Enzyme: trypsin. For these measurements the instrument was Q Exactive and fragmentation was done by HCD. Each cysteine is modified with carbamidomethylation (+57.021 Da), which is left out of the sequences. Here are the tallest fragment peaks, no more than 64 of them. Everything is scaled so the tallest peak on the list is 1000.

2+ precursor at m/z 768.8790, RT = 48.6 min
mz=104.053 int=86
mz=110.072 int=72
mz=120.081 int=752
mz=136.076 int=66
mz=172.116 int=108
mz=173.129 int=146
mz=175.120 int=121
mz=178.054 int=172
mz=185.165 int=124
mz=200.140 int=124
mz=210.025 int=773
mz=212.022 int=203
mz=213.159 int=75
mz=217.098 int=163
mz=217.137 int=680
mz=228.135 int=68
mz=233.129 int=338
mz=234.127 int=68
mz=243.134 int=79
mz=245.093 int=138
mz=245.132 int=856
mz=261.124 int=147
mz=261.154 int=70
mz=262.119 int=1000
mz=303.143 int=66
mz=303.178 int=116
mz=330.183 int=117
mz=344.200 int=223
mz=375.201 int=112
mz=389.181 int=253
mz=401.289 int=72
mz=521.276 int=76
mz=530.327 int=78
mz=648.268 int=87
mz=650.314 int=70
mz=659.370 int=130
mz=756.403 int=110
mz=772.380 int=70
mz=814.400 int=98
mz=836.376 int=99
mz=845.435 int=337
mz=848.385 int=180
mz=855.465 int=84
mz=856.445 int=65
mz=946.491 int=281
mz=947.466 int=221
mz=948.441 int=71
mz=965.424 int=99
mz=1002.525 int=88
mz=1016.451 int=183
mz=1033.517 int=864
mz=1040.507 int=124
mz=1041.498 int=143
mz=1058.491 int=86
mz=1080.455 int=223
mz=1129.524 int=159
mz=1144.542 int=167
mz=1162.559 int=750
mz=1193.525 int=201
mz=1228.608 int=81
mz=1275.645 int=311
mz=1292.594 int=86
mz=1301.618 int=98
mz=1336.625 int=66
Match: FNIESTGEEELIR (99%)
Modified residues: none
Calculated mass: 1535.7468 Da
Mass error: -2.1 ppm
Measured neutral mass: 1535.743 Da
Stretches of unproven order: F1-N2, G7-E8
Matched peaks:
* 120.081 = F immonium
* 175.120 = y1
* 234.127 = a2
* 245.093 = b2-NH3
* 262.119 = b2
* 375.201 = b3
* 401.289 = y3
* 530.327 = y4
* 659.370 = y5
* 845.435 = y7
* 946.491 = y8
* 1033.517 = y9
* 1144.542 = y10-H2O
* 1162.559 = y10
* 1275.645 = y11